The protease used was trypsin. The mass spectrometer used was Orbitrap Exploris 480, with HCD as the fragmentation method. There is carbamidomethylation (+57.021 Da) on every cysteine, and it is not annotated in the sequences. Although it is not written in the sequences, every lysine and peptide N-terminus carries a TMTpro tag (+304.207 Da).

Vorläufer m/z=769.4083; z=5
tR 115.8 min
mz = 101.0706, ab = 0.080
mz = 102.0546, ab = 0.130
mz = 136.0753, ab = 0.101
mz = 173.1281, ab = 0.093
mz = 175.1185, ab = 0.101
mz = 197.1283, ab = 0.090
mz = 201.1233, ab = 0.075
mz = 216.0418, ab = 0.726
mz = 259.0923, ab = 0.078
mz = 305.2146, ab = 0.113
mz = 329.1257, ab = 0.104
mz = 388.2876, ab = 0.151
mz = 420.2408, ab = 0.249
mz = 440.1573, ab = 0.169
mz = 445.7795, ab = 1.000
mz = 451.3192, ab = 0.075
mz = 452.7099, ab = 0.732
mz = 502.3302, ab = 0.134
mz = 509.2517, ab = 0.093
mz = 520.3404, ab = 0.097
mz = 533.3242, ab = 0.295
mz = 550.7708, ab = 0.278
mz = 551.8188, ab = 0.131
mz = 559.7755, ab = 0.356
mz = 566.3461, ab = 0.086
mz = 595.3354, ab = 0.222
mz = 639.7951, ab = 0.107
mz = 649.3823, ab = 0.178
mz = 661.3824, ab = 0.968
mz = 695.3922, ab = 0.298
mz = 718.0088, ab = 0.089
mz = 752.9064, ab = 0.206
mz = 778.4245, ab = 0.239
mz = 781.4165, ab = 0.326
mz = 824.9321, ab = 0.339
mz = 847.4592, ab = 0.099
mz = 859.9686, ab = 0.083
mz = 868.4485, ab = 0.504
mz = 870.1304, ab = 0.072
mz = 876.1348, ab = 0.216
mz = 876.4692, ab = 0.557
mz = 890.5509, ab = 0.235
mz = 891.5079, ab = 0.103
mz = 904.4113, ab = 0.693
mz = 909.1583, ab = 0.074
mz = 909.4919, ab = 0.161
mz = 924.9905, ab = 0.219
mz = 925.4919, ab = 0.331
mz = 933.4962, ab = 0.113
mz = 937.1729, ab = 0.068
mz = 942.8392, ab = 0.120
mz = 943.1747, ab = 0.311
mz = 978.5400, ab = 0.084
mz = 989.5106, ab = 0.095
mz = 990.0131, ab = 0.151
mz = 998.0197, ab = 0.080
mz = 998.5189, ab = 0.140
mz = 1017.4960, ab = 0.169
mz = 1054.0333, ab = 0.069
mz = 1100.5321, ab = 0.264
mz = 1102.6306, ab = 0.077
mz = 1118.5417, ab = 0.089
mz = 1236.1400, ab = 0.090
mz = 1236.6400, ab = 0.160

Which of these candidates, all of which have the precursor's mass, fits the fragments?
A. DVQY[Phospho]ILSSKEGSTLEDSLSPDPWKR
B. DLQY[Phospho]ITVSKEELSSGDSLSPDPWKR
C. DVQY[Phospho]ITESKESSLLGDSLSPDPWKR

B, peptide DLQY[Phospho]ITVSKEELSSGDSLSPDPWKR. Matches (b and y ions) = 10 for A, 25 for B and 10 for C.

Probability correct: 0.99
Ion assignments: 101.07 = Q immonium, 102.05 = E immonium, 136.08 = Y immonium, 173.13 = internal-TV-CO, 175.12 = y1, 201.12 = internal-TV, 216.04 = Y(ph) immonium, 259.09 = internal-EE, 305.21 = cleaved tag, 420.24 = b1, 445.78 = y4^2, 502.33 = internal-SK-H2O, 520.34 = internal-SK, 533.32 = b2, 551.82 = y6^2, 595.34 = y7^2, 649.38 = internal-SKE, 661.38 = b3, 695.39 = y9^2, 752.91 = y10^2, 778.42 = internal-SKEE, 781.42 = y11^2, 824.93 = y12^2, 859.97 = b9-H2O^2, 868.45 = y13^2, 876.13 = y18^3, 876.47 = y18^3 13C, 890.55 = y4, 904.41 = b4, 909.16 = y19^3, 909.49 = y19^3 13C, 924.99 = y14^2, 925.49 = y14^2 13C, 933.50 = b10^2, 942.84 = y20^3, 943.17 = y20^3 13C, 989.51 = y15^2, 990.01 = y15^2 13C, 998.02 = b11^2, 998.52 = b11^2 13C, 1017.50 = b5, 1054.03 = y16^2, 1100.53 = b6-H2O, 1102.63 = y6, 1118.54 = b6